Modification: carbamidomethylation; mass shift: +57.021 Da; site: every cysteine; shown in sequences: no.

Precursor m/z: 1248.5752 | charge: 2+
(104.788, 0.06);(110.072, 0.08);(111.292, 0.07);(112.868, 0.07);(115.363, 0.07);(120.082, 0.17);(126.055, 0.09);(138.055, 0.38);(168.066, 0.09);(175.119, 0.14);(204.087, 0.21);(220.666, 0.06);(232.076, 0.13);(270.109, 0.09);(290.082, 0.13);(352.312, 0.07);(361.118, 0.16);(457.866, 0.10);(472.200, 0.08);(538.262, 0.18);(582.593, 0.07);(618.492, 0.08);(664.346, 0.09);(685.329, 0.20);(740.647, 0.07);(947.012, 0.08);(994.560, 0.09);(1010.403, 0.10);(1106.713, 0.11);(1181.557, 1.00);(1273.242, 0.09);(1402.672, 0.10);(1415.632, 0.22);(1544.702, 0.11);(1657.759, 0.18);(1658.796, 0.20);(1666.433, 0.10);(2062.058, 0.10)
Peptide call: ACEYTTILESFPQEAAFSFER (fairly confident)
Mods: only the fixed ones; Chemical formula: C112H162N26O37S; Theoretical neutral mass: 2495.1315 Da; Intensity explained: 41%; Bond coverage: 7 of 20; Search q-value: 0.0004; Protein's organism: Trypanosoma brucei; Precursor neutral mass: 2495.136 Da; Stretches of unproven order: A1-C2, Y4-L8, E9-F11, P12-A16, S18-E20
Ion assignments:
| m/z | ion |
|---|---|
| 175.119 | y1 +R |
| 538.262 | y4 +SFE |
| 685.329 | y5 +F |
| 1181.557 | y10 |
| 1544.702 | y13 +ESF |
| 232.076 | b2 +AC |
| 361.118 | b3 +E |
| 290.082 | int. CE |
| 120.082 | imm. F |

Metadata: The origin of the sample is Trypanosoma brucei. The peptides come from proteins digested with trypsin. These spectra were measured on Q Exactive. The peak lists were processed by MaxQuant, which moves fragments of known charge to their 1+ m/z.